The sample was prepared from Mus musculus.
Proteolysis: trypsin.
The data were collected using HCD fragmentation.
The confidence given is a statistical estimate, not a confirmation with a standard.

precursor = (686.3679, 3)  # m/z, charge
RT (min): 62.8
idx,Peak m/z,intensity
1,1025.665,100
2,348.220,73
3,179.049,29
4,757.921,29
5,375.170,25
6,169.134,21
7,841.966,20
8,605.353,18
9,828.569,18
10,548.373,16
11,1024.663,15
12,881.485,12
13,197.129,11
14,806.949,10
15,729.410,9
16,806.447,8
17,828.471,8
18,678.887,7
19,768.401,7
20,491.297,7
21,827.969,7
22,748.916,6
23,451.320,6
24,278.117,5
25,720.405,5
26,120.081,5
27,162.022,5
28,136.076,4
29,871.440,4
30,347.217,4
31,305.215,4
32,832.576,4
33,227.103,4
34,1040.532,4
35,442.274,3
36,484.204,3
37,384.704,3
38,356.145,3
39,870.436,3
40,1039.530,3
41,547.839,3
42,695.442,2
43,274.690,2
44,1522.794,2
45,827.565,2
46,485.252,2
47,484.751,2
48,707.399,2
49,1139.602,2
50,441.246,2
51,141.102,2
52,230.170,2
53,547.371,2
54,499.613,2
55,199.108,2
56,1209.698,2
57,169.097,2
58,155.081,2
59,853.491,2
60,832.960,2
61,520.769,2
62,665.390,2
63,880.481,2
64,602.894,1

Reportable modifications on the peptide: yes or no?
Yes, as follows: a TMTpro tag on the N-terminus, a TMTpro tag on K1 and carbamidomethylation on C13.

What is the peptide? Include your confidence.
(+304.21)-K(+304.21)EDIDFTGPAPVC(+57.02)
Estimated probability: 0.99
Competing matches: n/a

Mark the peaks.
{"y1": 179.05, "b8++": 757.92, "y3": 375.17, "b10++": 841.97, "b5++": 605.35, "b11-H2O++": 881.49, "b9++ iso1": 806.95, "b7++": 729.41, "b9++": 806.45, "b6++": 678.89, "b3++": 491.30, "b8-H2O++": 748.92, "y2": 278.12, "b7-H2O++": 720.41, "Imm-F": 120.08, "tag ion": 305.22, "b4++": 547.84, "b5": 1209.70, "b10-H2O++": 832.96}